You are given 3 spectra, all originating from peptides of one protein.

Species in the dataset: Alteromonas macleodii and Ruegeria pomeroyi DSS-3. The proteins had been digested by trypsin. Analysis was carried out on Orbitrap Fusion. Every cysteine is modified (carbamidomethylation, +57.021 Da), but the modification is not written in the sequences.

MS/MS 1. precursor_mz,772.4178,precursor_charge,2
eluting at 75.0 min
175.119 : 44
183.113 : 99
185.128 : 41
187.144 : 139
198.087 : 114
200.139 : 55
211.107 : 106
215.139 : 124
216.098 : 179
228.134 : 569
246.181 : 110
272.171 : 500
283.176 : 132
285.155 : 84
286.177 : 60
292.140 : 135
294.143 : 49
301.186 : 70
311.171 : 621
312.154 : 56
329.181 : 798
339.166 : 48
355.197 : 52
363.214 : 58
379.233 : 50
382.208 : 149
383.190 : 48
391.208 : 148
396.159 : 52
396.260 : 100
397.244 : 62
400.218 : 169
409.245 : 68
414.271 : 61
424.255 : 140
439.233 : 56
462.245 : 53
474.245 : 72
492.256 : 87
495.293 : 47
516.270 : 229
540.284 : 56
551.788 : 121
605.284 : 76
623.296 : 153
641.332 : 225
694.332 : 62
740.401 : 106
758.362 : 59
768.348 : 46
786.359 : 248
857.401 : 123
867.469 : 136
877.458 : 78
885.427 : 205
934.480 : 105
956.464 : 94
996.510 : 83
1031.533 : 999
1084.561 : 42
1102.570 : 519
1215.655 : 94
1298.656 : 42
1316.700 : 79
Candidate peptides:
- LNTIAPGHVTMYVK | 0.99
Ion assignments:
185.128  internal IA
187.144  internal TI-28
198.087  internal NT-18
200.139  a2
211.107  b2-17
215.139  internal TI
216.098  internal NT
228.134  b2
246.181  y2
286.177  internal TIA
292.140  internal PGH
301.186  a3
311.171  b3-18
312.154  b3-17
329.181  b3
391.208  internal PGHV
396.159  internal TMY
400.218  internal NTIA
409.245  y3
424.255  b4-18
439.233  y7^2+
492.256  internal PGHVT
495.293  b5-18
516.270  y9^2+
540.284  y4
551.788  y10^2+
623.296  internal PGHVTM
641.332  y5
740.401  y6
877.458  y7
934.480  y8
1031.533  y9
1084.561  y10-18
1102.570  y10
1215.655  y11
1298.656  b12
1316.700  y12

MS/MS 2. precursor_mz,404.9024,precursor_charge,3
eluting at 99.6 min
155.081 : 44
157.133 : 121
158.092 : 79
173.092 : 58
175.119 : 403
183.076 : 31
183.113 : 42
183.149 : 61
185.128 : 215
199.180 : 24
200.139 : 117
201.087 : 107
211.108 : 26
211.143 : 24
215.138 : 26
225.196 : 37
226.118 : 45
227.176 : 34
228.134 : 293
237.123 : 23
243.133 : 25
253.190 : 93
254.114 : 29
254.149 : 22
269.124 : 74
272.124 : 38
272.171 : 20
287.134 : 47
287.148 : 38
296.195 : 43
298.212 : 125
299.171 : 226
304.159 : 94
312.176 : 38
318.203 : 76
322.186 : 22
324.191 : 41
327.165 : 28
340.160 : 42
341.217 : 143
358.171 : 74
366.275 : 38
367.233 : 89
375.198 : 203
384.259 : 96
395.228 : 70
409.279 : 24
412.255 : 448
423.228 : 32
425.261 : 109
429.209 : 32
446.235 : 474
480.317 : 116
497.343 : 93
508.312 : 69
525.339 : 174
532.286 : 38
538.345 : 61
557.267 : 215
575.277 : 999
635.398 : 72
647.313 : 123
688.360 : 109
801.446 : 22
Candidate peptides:
- LALNIIEAAER | 0.99
Ion assignments:
157.133  a2
158.092  y1-17
173.092  internal EA-28
175.119  y1
183.076  internal EA-18
185.128  b2
199.180  internal II-28
200.139  internal LN-28
201.087  internal EA
215.138  internal IE-28
227.176  internal II
228.134  internal LN
243.133  internal IE
254.114  internal EAA-18
272.124  internal EAA
287.134  y2-17
298.212  b3
299.171  internal ALN
304.159  y2
341.217  internal LNI
358.171  y3-17
375.198  y3
384.259  a4
395.228  b4-17
412.255  b4
429.209  y4-17
446.235  y4
497.343  a5
508.312  b5-17
525.339  b5
557.267  y5-18
575.277  y5
688.360  y6
801.446  y7

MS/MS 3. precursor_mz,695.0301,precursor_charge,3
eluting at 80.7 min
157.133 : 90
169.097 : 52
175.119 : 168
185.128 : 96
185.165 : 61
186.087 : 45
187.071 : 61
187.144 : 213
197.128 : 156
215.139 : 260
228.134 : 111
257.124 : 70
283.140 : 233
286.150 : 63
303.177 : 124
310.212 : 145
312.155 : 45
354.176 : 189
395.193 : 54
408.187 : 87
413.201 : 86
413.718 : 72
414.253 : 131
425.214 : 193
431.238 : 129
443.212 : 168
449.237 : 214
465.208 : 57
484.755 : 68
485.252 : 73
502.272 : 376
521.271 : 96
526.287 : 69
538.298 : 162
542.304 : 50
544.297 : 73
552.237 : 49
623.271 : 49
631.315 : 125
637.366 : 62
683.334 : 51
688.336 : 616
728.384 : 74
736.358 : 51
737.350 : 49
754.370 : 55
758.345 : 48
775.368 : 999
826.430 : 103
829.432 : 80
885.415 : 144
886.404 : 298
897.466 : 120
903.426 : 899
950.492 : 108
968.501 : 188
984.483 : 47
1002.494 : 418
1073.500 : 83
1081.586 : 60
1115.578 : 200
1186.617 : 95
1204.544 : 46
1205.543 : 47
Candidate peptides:
- ITLSEPANAALVQSGEAQQR | 0.99
Ion assignments:
157.133  internal AL-28
169.097  internal PA
175.119  y1
185.128  internal AL
186.087  internal AN
187.071  internal GE
187.144  a2
197.128  b2-18
215.139  b2
228.134  internal VQ
257.124  internal QQ
283.140  internal PAN
286.150  y2-17
303.177  y2
310.212  b3-18
354.176  internal PANA
425.214  internal PANAA
431.238  y3
443.212  y8-18^2+
502.272  y4
526.287  b5-18
538.298  internal PANAAL
544.297  b5
631.315  y5
688.336  y6
758.345  y7-17
775.368  y7
826.430  b8
885.415  y8-18
886.404  y8-17
897.466  b9
903.426  y8
950.492  b10-18
968.501  b10
984.483  y9-18
1002.494  y9
1081.586  b11
1115.578  y10
1186.617  y11

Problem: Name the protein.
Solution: Cysteine synthase B (cysK, Q5LR83, Ruegeria pomeroyi).

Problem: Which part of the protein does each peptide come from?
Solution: LNTIAPGHVTMYVK (27-40), LALNIIEAAER (54-64), ITLSEPANAALVQSGEAQQR (206-225).

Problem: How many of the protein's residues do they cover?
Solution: Residues covered: 45; residues in the protein: 354; coverage: 13%.